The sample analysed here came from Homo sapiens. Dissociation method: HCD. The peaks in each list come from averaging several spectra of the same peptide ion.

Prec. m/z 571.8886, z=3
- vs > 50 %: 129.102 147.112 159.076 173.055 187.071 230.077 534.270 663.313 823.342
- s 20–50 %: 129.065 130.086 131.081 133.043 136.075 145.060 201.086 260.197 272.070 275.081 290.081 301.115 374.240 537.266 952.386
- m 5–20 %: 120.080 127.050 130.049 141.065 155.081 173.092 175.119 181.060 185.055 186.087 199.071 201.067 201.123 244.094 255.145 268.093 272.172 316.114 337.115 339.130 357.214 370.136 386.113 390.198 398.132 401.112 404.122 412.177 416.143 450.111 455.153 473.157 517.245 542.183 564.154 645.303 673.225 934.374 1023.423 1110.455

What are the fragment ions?
| m/z | ion |
|---|---|
| 147.112 | y1 |
| 260.197 | y2 |
| 374.240 | y3 |
| 534.270 | y4 |
| 663.313 | y5 |
| 823.342 | y6 |
| 412.177 | y6^2 |
| 952.386 | y7 |
| 1023.423 | y8 |
| 1110.455 | y9 |
| 173.055 | b2 |
| 230.077 | b3 |
| 301.115 | b4 |
| 416.143 | b5 |
| 473.157 | b6 |
| 129.102 | y1-H2O |
| 130.086 | y1-NH3 |
| 357.214 | y3-NH3 |
| 517.245 | y4-NH3 |
| 645.303 | y5-H2O |
| 934.374 | y7-H2O |
| 398.132 | b5-H2O |
| 455.153 | b6-H2O |
| 673.225 | b8-H2O |
| 145.060 | a2 |
| 129.065 | internal-GA |
| 131.081 | internal-SA-CO |
| 141.065 | internal-SA-H2O |
| 159.076 | internal-SA |
| 173.092 | internal-AE-CO |
| 186.087 | internal-GGA |
| 187.071 | internal-AD |
| 201.086 | internal-AE |
| 244.094 | internal-GAD |
| 272.070 | internal-EC[Carbamidomethyl]-H2O |
| 275.081 | internal-C[Carbamidomethyl]N |
| 290.081 | internal-EC[Carbamidomethyl] |
| 386.113 | internal-EC[Carbamidomethyl]N-H2O |
| 404.122 | internal-EC[Carbamidomethyl]N |
| 450.111 | internal-C[Carbamidomethyl]EC[Carbamidomethyl] |
| 564.154 | internal-C[Carbamidomethyl]EC[Carbamidomethyl]N |
| 133.043 | Imm-C(cam) |

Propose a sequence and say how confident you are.
DGGADGMSAEC[Carbamidomethyl]EC[Carbamidomethyl]NIK [near certain, 99%]

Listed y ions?
y1, y2, y3, y4, y5, y6, y7, y8 and y9.

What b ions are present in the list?
b2, b3, b4, b5 and b6.

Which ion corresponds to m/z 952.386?
For m/z 952.386, the assignment is y7: the last 7 residues (ECECNIK), charge 1+.

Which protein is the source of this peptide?
Desmoglein-1 (DSG1, Q02413), residues 243 to 258.